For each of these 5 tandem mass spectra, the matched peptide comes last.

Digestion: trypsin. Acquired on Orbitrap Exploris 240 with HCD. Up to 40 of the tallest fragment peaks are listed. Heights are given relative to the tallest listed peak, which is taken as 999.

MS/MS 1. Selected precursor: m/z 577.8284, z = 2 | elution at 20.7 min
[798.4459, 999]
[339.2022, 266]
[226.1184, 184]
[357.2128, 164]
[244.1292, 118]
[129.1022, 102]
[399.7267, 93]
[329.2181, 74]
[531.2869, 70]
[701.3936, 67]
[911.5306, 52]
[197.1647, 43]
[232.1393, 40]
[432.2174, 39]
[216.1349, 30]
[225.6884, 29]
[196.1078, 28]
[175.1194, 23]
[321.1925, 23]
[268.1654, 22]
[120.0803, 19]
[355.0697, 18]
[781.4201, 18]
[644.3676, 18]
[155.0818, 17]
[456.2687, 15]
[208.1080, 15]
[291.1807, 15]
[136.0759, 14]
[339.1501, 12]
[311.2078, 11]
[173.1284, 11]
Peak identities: y1 +R at 175.12, y2 +G at 232.14, y4 +AE at 432.22, y5 +V at 531.29, y6 +I at 644.37, y7 +G at 701.39, y8 +P at 798.45, y8++ at 399.73, y9 +L at 911.53, y9++ at 456.27, b2 +[Formyl]-SK at 244.13, b3 +L at 357.21, y8-NH3 at 781.42, b2-H2O at 226.12, b3-H2O at 339.20, a2 at 216.13, a3 at 329.22, internal-PG at 155.08, internal-LPG at 268.17
Assignment: [Formyl]-SKLPGIVAEGR
Conf.: 90%

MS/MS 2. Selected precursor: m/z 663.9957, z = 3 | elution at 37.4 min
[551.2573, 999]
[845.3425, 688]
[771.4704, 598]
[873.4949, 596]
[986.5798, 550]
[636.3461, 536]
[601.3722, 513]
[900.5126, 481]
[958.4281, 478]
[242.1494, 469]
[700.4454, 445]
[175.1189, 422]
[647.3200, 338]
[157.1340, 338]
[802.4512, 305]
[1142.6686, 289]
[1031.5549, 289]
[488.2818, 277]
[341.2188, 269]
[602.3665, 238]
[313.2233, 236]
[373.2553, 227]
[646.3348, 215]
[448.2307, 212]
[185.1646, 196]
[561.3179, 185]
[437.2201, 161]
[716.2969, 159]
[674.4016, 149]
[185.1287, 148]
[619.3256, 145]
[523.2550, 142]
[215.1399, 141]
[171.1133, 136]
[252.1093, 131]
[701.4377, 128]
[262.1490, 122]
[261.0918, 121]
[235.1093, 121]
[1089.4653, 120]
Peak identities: y1 +R at 175.12, y3 +VV at 373.26, y4 +D at 488.28, y5 +L at 601.37, y7 +AV at 771.47, y8 +E at 900.51, y9 +M at 1031.55, b7 at 716.30, b8 +E at 845.34, b9 +L at 958.43, b10 +M at 1089.47
Assignment: GHYTEGAELMEAVLDVVR via the M+1 peak
Conf.: 99%

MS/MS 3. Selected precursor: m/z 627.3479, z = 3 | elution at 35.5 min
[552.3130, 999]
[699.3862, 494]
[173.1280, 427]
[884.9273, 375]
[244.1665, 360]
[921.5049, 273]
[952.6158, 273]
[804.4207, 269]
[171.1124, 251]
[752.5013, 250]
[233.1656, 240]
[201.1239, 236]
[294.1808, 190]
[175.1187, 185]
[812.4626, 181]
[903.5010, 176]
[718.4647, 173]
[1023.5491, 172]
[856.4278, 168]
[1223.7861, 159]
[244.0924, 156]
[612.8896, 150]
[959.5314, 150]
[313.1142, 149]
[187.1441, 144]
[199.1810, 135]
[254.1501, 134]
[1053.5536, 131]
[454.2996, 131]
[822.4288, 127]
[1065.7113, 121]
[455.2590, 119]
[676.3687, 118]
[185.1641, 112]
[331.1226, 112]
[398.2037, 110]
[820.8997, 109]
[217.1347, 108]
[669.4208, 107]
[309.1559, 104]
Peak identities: y2 +PK at 244.17, y4 +PN at 455.26, y5 +P at 552.31, y6 +F at 699.39, y7 +I at 812.46, y8 +F at 959.53, b9 at 822.43, b10 +V at 921.50, b9-H2O at 804.42, b10-H2O at 903.50, internal-PPN at 309.16
Assignment: APELLGGPSVFIFPPNPK
Conf.: 90%

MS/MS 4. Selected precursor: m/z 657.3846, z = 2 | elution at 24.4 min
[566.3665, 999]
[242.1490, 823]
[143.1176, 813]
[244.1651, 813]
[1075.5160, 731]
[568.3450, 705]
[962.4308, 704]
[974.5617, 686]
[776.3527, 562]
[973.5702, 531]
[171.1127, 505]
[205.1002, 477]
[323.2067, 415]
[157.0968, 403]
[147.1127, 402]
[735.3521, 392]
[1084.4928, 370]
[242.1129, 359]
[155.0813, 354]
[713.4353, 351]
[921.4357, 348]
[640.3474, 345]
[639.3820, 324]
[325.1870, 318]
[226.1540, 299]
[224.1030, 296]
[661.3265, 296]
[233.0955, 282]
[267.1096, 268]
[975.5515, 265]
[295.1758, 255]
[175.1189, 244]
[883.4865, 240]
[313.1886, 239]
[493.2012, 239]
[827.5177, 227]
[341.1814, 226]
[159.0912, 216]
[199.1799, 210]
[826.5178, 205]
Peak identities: y1 +K at 147.11, y2 +P at 244.17, y5 +PPK at 566.37, y6 +F at 713.44, y7 +I at 826.52, b2 +GP at 155.08, b3 +S at 242.11, b4 +V at 341.18, y2-H2O at 226.15, b3-H2O at 224.10, a4 at 313.19, internal-PPK at 323.21
Assignment: GPSVFIFPPKPK
Conf.: 95%
Could also be: GPSVFLFPPKPK (5%)
I/L variants: identical fragment masses.

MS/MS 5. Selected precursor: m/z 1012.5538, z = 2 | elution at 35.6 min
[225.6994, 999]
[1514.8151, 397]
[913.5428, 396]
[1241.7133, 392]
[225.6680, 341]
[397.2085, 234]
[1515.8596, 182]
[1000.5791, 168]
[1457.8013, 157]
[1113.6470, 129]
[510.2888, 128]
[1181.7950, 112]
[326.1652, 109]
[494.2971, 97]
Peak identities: y9 at 913.54, y10 +S at 1000.58, y11 +L at 1113.65, y13 +GA at 1241.71, y15 +SE at 1457.80, y16 +G at 1514.82, b3 +PLD at 326.17, b4 +A at 397.21, b5 +L at 510.29
Assignment: PLDALGSEGALSPGGLTSLLR
Conf.: 90%